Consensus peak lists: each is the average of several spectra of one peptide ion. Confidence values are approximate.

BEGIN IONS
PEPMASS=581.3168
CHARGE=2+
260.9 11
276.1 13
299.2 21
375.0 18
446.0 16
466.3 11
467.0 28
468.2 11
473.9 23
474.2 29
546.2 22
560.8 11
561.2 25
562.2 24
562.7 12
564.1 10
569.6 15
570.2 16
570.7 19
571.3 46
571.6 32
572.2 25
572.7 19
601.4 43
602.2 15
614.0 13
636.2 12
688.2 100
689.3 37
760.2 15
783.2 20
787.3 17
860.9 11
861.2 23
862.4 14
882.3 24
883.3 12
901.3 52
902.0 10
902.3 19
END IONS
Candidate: FLNVSPTVER
Reliability: 0.90
Source protein: Flagellar brake protein YcgR (ycgR, P76010)
Location: 213-222
Order taken from the database: F1-L2, P6-R10
Assigned peaks: 260.9 (b2); 375.0 (b3); 446.0 (a4); 474.2 (b4); 561.2 (b5); 601.4 (y5); 688.2 (y6); 689.3 (y6 isotope); 787.3 (y7); 901.3 (y8)

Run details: In terms of species, the sample is from Escherichia coli. Dissociation method: CID. MS2 resolution: low (0.5 m/z tolerance).